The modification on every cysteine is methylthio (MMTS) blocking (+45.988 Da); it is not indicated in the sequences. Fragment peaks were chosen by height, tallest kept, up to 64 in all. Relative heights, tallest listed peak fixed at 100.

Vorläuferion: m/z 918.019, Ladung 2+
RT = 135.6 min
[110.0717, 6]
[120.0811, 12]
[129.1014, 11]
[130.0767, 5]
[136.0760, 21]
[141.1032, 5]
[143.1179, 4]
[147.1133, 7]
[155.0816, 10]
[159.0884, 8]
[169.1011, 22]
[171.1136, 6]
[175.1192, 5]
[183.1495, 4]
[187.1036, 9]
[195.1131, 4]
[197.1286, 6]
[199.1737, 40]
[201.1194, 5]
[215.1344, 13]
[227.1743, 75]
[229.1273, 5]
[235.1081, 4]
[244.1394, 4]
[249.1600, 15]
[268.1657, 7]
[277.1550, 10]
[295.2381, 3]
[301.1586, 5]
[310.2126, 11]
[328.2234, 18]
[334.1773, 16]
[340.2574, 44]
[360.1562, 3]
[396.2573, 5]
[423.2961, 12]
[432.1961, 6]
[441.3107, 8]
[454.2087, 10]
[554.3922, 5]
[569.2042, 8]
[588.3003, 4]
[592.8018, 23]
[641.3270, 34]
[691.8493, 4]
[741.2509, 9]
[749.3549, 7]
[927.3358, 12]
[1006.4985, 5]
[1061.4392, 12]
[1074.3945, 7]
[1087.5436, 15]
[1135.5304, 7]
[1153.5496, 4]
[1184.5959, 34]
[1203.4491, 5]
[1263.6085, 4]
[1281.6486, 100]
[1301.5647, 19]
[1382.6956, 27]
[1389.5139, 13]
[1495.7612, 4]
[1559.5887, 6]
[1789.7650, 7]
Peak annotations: 1281.6486 (y11); 227.1743 (b2); 340.2574 (b3); 1184.5959 (y10); 641.3270 (y11(2+)); 1382.6956 (y12); 592.8018 (y10(2+)); 328.2234 (LIT internal); 1087.5436 (y9); 129.1014 (y1-18); 310.2126 (LIT-18 internal); 441.3107 (ILIT internal); 147.1133 (y1); 749.3549 (y6); 554.3922 (b5); 691.8493 (y12(2+)); 195.1131 (PP internal)
Proposed peptide: IILITPPPLQESAWEK, 99%
PTMs: none
Chemical formula: C87H139N19O24
Explained intensity: 51%
Bonds covered: 8 of 15
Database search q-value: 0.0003
Protein: Isoamyl acetate-hydrolyzing esterase 1 homolog (IAH1, A0A8V0XIU4)
Protein positions: 194-209
Neutral mass: 1834.023 Da
Further peaks fit a co-eluting peptide: LYGLGEEFWGDDGCTK/2 at m/z 918.38, with 277.1550 (b2); 334.1773 (b3); 569.2042 (y5); 741.2509 (y7); 927.3358 (y8); 1203.4491 (y10); 1389.5139 (y12)

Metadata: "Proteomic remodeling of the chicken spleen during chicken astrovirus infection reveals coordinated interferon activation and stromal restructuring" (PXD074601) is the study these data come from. The sample derives from Gallus gallus. Peptides were produced with trypsin as the protease. Tandem mass spectra were obtained on Q Exactive.